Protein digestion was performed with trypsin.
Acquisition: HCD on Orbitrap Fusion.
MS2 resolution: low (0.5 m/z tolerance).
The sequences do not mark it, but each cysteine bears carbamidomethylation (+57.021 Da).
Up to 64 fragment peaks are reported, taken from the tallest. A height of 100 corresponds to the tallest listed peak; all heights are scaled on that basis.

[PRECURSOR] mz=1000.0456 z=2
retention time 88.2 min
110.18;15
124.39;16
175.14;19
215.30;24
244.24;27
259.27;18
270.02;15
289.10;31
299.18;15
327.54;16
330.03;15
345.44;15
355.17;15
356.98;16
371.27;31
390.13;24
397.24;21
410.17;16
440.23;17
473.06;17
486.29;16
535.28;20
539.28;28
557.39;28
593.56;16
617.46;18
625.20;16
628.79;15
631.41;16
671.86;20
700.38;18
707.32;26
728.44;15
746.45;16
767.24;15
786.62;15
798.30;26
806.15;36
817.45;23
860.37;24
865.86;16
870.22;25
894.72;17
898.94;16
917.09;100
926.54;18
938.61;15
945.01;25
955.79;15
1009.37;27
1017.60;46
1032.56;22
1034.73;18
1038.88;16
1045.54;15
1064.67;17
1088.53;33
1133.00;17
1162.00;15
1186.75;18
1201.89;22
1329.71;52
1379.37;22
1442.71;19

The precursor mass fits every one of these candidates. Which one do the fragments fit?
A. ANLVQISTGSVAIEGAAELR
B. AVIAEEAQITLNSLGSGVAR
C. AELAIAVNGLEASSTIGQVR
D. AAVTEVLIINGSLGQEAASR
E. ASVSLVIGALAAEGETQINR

Chosen: E (ASVSLVIGALAAEGETQINR). Match counts for b and y ions: 2 for A, 5 for B, 1 for C, 1 for D and 12 for E.

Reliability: very strong, 99%
Annotated peaks:
ion	m/z
y1	175.14
y2	289.10
y5	631.41
y7	817.45
y9	1017.60
y10	1088.53
y11	1201.89
y13	1329.71
y14	1442.71
b4	345.44
b6	557.39
b9	798.30
b5-H2O	440.23
b6-H2O	539.28